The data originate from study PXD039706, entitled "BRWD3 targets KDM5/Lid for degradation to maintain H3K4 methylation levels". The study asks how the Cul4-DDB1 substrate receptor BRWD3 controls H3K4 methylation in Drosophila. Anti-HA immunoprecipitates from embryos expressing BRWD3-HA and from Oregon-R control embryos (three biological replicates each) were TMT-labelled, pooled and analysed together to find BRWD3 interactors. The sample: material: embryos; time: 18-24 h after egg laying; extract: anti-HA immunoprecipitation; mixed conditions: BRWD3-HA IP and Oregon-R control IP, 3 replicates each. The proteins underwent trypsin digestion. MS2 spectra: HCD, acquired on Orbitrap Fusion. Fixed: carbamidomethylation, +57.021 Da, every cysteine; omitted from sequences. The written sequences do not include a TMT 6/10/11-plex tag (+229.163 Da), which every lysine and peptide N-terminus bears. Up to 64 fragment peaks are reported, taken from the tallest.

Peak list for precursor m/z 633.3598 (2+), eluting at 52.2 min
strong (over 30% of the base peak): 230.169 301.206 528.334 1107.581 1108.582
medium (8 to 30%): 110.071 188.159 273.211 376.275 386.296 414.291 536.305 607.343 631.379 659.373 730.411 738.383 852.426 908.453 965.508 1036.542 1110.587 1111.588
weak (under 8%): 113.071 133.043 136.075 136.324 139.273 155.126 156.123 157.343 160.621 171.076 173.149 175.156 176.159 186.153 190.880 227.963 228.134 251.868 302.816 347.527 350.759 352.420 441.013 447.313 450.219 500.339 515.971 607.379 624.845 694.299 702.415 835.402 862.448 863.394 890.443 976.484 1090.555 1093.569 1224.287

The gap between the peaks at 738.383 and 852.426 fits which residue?
The gap amounts to 114.043; the matching residue is asparagine (N) at residue mass 114.043.

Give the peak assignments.
230.169 whole tag, 301.206 b1, 528.334 b3, 376.275 y1, 852.426 y5, 659.373 b4, 536.305 y2, 273.211 a1, 607.343 y3, 414.291 b2, 965.508 y6, 738.383 y4, 730.411 b5, 386.296 a2, 631.379 a4, 890.443 b6, 862.448 a6, 624.845 precursor-17^2, 835.402 y5-17, 702.415 a5, 500.339 a3, 133.043 Imm-C(cam), 228.134 internal-IN

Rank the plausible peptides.
AINMACK
Est. probability: 99%